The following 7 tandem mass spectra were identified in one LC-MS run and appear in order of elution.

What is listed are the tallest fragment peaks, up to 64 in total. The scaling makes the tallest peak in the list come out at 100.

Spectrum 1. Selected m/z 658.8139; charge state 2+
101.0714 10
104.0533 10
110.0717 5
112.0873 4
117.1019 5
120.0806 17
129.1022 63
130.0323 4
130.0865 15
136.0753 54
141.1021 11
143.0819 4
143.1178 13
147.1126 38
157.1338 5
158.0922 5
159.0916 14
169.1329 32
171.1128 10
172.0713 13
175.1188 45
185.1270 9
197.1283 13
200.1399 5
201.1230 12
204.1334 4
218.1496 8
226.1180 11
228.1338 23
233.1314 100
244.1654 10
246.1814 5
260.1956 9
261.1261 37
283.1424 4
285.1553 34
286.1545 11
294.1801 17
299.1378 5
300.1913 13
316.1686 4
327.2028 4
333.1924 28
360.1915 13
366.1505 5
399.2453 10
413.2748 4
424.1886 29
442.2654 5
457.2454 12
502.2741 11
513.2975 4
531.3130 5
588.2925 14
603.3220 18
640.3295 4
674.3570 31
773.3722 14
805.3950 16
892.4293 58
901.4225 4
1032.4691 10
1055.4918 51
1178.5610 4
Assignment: M(ox)LYSMATAQQR with an M+1 precursor 0.99
Chemical formula: C54H90N16O18S2
Calculated monoisotopic mass: 1314.6060 Da
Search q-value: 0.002
Interpreted peaks:
m/z 233.1314: a(2)+
m/z 892.4293: y(8)+
m/z 136.0753: imm. Y
m/z 1055.4918: y(9)+
m/z 175.1188: y(1)+
m/z 261.1261: b(2)+
m/z 674.3570: y(6)+
m/z 424.1886: b(3)+
m/z 603.3220: y(5)+
m/z 805.3950: y(7)+
m/z 360.1915: b(3)-CH4SO+
m/z 197.1283: b(2)-CH4SO+
m/z 502.2741: y(4)+
m/z 104.0533: imm. M
m/z 101.0714: imm. Q
m/z 158.0922: y(1)-NH3+
m/z 112.0873: imm. R-NH3

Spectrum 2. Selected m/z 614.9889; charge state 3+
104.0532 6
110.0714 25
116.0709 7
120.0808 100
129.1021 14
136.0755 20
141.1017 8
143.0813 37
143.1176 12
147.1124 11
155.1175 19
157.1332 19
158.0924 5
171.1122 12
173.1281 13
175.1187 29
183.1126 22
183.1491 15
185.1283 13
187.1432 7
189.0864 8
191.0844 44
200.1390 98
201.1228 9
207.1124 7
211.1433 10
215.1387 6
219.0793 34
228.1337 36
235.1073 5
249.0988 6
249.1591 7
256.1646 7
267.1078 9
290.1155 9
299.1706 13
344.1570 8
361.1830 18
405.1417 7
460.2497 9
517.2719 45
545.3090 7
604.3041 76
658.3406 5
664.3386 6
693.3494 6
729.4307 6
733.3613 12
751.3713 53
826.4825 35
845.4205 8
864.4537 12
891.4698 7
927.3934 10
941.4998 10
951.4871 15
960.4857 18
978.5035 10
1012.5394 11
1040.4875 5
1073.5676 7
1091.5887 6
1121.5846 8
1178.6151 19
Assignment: NLAVEHGGLSLFSGVGER with an M+1 precursor 0.99
Chemical formula: C80H128N24O26
Calculated monoisotopic mass: 1840.9432 Da
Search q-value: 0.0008
Interpreted peaks:
m/z 120.0808: imm. F
m/z 200.1390: a(2)+
m/z 604.3041: y(6)+
m/z 751.3713: y(7)+
m/z 517.2719: y(5)+
m/z 228.1337: b(2)+
m/z 175.1187: y(1)+
m/z 110.0714: imm. H
m/z 183.1126: int LS-H2O
m/z 157.1332: int LA-CO
m/z 1178.6151: y(12)+
m/z 361.1830: y(3)+
m/z 960.4857: b(10)-H2O+
m/z 951.4871: y(9)+
m/z 299.1706: b(3)+
m/z 173.1281: int LS-CO
m/z 185.1283: int LA
m/z 143.1176: int AV-CO
m/z 733.3613: y(7)-H2O+
m/z 171.1122: int AV
m/z 864.4537: y(8)+
m/z 978.5035: b(10)+
m/z 201.1228: int LS
m/z 460.2497: y(4)+
m/z 267.1078: int EH
m/z 344.1570: y(3)-NH3+
m/z 1121.5846: y(11)+
m/z 207.1124: int FS-CO
m/z 1073.5676: b(11)-H2O+
m/z 891.4698: b(9)+
m/z 664.3386: b(6)+
m/z 1091.5887: b(11)+
m/z 249.0988: int EH-H2O
m/z 235.1073: int FS
m/z 658.3406: y(13)++
m/z 158.0924: y(1)-NH3+

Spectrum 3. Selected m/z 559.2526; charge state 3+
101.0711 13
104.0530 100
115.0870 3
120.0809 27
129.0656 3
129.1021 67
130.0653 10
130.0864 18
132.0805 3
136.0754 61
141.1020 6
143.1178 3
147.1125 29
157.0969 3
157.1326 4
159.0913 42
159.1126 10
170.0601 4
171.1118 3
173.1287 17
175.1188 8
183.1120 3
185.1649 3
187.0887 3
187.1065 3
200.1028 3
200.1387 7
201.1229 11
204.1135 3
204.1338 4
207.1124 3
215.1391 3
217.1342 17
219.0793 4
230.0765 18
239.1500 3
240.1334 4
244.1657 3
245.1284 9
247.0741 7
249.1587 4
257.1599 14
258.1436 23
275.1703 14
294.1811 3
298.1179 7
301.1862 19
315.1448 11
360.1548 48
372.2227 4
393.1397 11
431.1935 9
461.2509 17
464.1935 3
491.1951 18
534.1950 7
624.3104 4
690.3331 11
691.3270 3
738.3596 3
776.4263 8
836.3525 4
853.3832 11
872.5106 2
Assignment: KAPFDMMDNYWQK with an M+2 precursor 0.99
Chemical formula: C76H108N18O21S2
Calculated monoisotopic mass: 1672.7378 Da
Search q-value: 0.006
Interpreted peaks:
m/z 104.0530: imm. M
m/z 129.1021: y(1)-H2O+
m/z 136.0754: imm. Y
m/z 360.1548: int PFD
m/z 159.0913: imm. W
m/z 147.1125: y(1)+
m/z 120.0809: imm. F
m/z 258.1436: y(2)-NH3+
m/z 491.1951: int PFDM
m/z 230.0765: int DN
m/z 130.0864: y(1)-NH3+
m/z 217.1342: int PF-CO
m/z 461.2509: y(3)+
m/z 275.1703: y(2)+
m/z 257.1599: y(2)-H2O+
m/z 101.0711: imm. Q
m/z 690.3331: b(6)+
m/z 853.3832: y(6)+
m/z 393.1397: int DNY
m/z 315.1448: int WQ
m/z 431.1935: int APFD
m/z 245.1284: int PF
m/z 247.0741: int DM
m/z 200.1387: b(2)+
m/z 624.3104: y(4)+
m/z 219.0793: int DM-CO
m/z 836.3525: y(6)-NH3+
m/z 738.3596: y(5)+
m/z 464.1935: int NYW
m/z 183.1120: b(2)-NH3+

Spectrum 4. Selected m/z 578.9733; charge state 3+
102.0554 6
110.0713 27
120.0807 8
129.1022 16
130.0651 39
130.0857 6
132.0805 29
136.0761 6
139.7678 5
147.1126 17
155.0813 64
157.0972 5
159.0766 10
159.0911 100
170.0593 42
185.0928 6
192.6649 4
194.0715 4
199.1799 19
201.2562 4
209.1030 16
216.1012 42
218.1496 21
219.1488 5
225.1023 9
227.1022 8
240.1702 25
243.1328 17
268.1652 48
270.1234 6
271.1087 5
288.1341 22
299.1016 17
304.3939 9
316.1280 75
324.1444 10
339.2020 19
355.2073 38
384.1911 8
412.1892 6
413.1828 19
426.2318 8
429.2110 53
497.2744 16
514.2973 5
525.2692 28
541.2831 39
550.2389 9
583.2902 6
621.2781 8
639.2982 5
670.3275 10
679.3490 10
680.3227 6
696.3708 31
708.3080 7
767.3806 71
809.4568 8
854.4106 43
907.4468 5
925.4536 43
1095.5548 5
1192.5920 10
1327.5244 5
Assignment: WELIPGIASPEWHAK with an M+1 precursor 0.99
Chemical formula: C83H120N20O21
Calculated monoisotopic mass: 1732.8937 Da
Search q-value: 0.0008
Interpreted peaks:
m/z 159.0911: imm. W
m/z 316.1280: b(2)+
m/z 767.3806: y(6)+
m/z 155.0813: int PG
m/z 429.2110: b(3)+
m/z 268.1652: int IPG
m/z 925.4536: y(8)+
m/z 854.4106: y(7)+
m/z 541.2831: y(4)+
m/z 355.2073: y(3)+
m/z 696.3708: b(6)+
m/z 110.0713: imm. H
m/z 288.1341: a(2)+
m/z 218.1496: y(2)+
m/z 413.1828: int PEW
m/z 339.2020: int PGIA
m/z 243.1328: int EL
m/z 147.1126: y(1)+
m/z 209.1030: int HA
m/z 129.1022: y(1)-H2O+
m/z 1192.5920: y(11)+
m/z 324.1444: int WH
m/z 670.3275: y(5)+
m/z 159.0766: int AS
m/z 550.2389: int PEWH
m/z 809.4568: b(7)+
m/z 426.2318: int PGIAS
m/z 384.1911: y(6)++
m/z 227.1022: int PE
m/z 621.2781: int PEWHA
m/z 102.0554: imm. E
m/z 130.0857: y(1)-NH3+
m/z 185.0928: int SP
m/z 907.4468: y(8)-H2O+
m/z 157.0972: int SP-CO
m/z 1095.5548: y(10)+

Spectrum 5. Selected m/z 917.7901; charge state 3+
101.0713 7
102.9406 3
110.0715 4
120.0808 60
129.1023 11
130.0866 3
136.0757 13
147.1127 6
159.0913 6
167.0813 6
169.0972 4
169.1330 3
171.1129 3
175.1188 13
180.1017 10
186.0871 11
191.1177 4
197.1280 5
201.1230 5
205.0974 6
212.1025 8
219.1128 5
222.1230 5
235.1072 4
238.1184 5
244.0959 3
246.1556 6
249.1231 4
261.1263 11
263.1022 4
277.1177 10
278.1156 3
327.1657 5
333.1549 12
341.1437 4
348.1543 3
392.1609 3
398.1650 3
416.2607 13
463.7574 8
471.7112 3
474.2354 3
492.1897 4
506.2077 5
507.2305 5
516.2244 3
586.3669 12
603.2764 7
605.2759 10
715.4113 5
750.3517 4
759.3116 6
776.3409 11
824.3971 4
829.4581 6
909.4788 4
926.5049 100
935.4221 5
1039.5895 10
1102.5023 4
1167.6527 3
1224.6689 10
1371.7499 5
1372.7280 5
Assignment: IM(ox)MNVGNPSAAFEFGQIPNEGIGLAR with an M+2 precursor 0.95
Chemical formula: C120H189N33O37S2
Calculated monoisotopic mass: 2748.3364 Da
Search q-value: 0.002
Interpreted peaks:
m/z 926.5049: y(9)+
m/z 120.0808: imm. F
m/z 175.1188: y(1)+
m/z 416.2607: y(4)+
m/z 586.3669: y(6)+
m/z 333.1549: int FGQ
m/z 261.1263: b(2)+
m/z 776.3409: b(7)+
m/z 186.0871: int GQ
m/z 1039.5895: y(10)+
m/z 605.2759: b(5)+
m/z 277.1177: int FE
m/z 1224.6689: y(12)+
m/z 212.1025: int NP
m/z 463.7574: y(9)++
m/z 603.2764: int PSAAFE
m/z 101.0713: imm. Q
m/z 829.4581: y(8)+
m/z 246.1556: y(2)+
m/z 759.3116: b(7)-NH3+
m/z 205.0974: int FG
m/z 1371.7499: y(13)+
m/z 219.1128: int AF
m/z 197.1280: b(2)-CH4SO+
m/z 715.4113: y(7)+
m/z 327.1657: int PSAA
m/z 506.2077: b(4)+
m/z 341.1437: int PNE
m/z 909.4788: y(9)-NH3+
m/z 249.1231: int FE-CO
m/z 191.1177: int AF-CO
m/z 1102.5023: b(11)+
m/z 474.2354: int PSAAF
m/z 1167.6527: y(11)+
m/z 348.1543: int AFE
m/z 398.1650: int PNEG
m/z 171.1129: int GI

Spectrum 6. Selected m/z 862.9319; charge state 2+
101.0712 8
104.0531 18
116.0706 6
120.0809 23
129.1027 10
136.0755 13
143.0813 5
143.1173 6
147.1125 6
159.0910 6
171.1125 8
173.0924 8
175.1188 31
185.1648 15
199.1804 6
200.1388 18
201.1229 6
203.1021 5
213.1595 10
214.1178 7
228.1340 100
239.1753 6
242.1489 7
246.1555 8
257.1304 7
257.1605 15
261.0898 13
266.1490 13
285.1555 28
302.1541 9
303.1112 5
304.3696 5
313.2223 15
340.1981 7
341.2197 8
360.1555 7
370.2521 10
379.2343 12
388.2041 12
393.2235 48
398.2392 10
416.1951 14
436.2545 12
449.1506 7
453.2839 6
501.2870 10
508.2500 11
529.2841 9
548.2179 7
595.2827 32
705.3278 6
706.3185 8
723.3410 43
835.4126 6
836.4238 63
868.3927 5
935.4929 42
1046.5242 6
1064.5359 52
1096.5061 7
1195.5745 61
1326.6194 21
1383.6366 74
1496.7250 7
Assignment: GGIIGMMEVIQSDFAR with an M+1 precursor 0.99
Chemical formula: C74H122N20O23S2
Calculated monoisotopic mass: 1722.8433 Da
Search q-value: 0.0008
Interpreted peaks:
m/z 228.1340: b(3)+
m/z 1383.6366: y(12)+
m/z 836.4238: y(7)+
m/z 1195.5745: y(10)+
m/z 1064.5359: y(9)+
m/z 393.2235: y(3)+
m/z 723.3410: y(6)+
m/z 935.4929: y(8)+
m/z 595.2827: y(5)+
m/z 175.1188: y(1)+
m/z 120.0809: imm. F
m/z 1326.6194: y(11)+
m/z 200.1388: a(3)+
m/z 104.0531: imm. M
m/z 185.1648: int VI-CO
m/z 313.2223: a(4)+
m/z 261.0898: int ME
m/z 508.2500: y(4)+
m/z 501.2870: a(6)+
m/z 398.2392: b(5)+
m/z 213.1595: int VI
m/z 302.1541: int IGM
m/z 529.2841: b(6)+
m/z 341.2197: b(4)+
m/z 706.3185: y(6)-NH3+
m/z 101.0712: imm. Q
m/z 246.1555: y(2)+
m/z 171.1125: int GI
m/z 360.1555: int MEV
m/z 242.1489: int IQ
m/z 449.1506: int GMME
m/z 1496.7250: y(13)+
m/z 143.1173: int GI-CO
m/z 1046.5242: y(9)-H2O+
m/z 705.3278: y(6)-H2O+

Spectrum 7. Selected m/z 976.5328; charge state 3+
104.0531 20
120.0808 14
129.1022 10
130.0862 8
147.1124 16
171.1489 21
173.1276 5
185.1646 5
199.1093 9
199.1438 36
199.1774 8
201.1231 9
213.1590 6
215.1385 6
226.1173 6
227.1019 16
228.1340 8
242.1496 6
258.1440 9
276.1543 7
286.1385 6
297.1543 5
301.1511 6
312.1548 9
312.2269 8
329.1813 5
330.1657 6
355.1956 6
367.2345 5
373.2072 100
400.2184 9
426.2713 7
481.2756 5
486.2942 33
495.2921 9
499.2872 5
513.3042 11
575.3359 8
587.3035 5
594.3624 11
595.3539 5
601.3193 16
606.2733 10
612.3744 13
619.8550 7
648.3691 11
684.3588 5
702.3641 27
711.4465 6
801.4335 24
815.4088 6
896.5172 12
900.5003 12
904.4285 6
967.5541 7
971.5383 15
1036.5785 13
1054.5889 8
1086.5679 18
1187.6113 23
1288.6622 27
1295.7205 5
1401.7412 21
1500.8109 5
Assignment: VVINSVVNAASIAGMVLTTDAVVTDLPEK with an M+1 precursor 0.99
Chemical formula: C128H220N32O43S
Calculated monoisotopic mass: 2925.5733 Da
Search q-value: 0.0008
Interpreted peaks:
m/z 373.2072: y(3)+
m/z 199.1438: b(2)+
m/z 486.2942: y(4)+
m/z 1288.6622: y(12)+
m/z 702.3641: y(6)+
m/z 801.4335: y(7)+
m/z 1187.6113: y(11)+
m/z 1401.7412: y(13)+
m/z 171.1489: a(2)+
m/z 104.0531: imm. M
m/z 1086.5679: y(10)+
m/z 147.1124: y(1)+
m/z 601.3193: y(5)+
m/z 227.1019: int PE
m/z 971.5383: y(9)+
m/z 612.3744: b(6)+
m/z 1036.5785: b(11)-H2O+
m/z 896.5172: b(9)+
m/z 900.5003: y(8)+
m/z 513.3042: b(5)+
m/z 594.3624: b(6)-H2O+
m/z 129.1022: y(1)-H2O+
m/z 400.2184: int NSVV
m/z 312.1548: int TDL-H2O
m/z 495.2921: b(5)-H2O+
m/z 201.1231: int SI
m/z 199.1093: int PE-CO
m/z 258.1440: y(2)-H2O+
m/z 312.2269: b(3)+
m/z 1054.5889: b(11)+
m/z 228.1340: int IN
m/z 130.0862: y(1)-NH3+
m/z 967.5541: b(10)+
m/z 276.1543: y(2)+
m/z 426.2713: b(4)+
m/z 213.1590: int VI
m/z 215.1385: int LT
m/z 286.1385: int DAV
m/z 355.1956: y(3)-H2O+
m/z 301.1511: int NSV
m/z 330.1657: int TDL
m/z 242.1496: int IAG
m/z 329.1813: int SIAG
m/z 1500.8109: y(14)+
m/z 684.3588: y(6)-H2O+
m/z 185.1646: int VI-CO
m/z 173.1276: int SI-CO
m/z 1295.7205: b(14)+

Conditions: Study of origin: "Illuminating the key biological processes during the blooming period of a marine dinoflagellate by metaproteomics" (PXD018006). Species of origin: Prorocentrum donghaiense. Trypsin digestion, Strata-X C18 desalting, high-pH reversed-phase fractionation into 10 fractions, each analysed twice by nano-LC-MS/MS on a Q Exactive HF, data-dependent top-30 acquisition, label-free. Conditions of this sample: material: cells (field phytoplankton); setting: coastal sea, dinoflagellate bloom area; extract: tryptic peptides, high-pH reversed-phase fraction. Protease: trypsin. Instrument: Q Exactive HF (fragmentation by HCD).